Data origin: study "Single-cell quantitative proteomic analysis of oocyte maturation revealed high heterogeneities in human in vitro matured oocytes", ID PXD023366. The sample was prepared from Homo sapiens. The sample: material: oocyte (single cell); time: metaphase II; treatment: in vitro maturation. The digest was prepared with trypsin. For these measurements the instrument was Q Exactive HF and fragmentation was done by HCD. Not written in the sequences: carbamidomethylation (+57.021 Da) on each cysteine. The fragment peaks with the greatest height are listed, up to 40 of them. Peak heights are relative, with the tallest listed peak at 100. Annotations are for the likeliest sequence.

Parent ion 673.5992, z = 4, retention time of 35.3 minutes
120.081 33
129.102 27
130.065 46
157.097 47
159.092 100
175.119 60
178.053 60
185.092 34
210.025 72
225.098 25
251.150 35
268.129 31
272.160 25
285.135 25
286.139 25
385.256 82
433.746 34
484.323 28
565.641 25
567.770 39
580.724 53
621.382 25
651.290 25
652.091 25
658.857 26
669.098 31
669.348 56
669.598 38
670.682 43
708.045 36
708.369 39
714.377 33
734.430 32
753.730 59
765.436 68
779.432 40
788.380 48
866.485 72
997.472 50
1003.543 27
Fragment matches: 385.256 is y3 | 866.485 is y8 | 765.436 is y7 | 175.119 is y1 | 753.730 is y21+++ | 669.348 is precursor-NH3++++ | 997.472 is b10 | 788.380 is b15++ | 157.097 is a2 | 779.432 is y14++ | 567.770 is b11++ | 669.598 is precursor-NH3++++ isotope | 708.045 is y20+++ | 251.150 is HL internal | 433.746 is y8++ | 185.092 is b2 | 120.081 is immonium F | 714.377 is y13-NH3++ | 268.129 is b3-H2O | 669.098 is precursor-H2O++++ | 484.323 is y4 | 1003.543 is y9 | 658.857 is y12++ | 286.139 is b3 | 621.382 is y5 | 225.098 is SH internal | 285.135 is FH internal | 565.641 is y15+++
Candidates:
1. SPTFHLGDAAHLQAEIHTGSHVPLR, 0.99
Modifications: none
Precursor mass error: -0.0 ppm
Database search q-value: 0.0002
From protein: Zona pellucida sperm-binding protein 3 (ZP3, P21754)
Species: Homo sapiens
Order not shown by the fragments: S1-P2, L6-A10, L12-Q13, A14-E15, G19-S20, P23-L24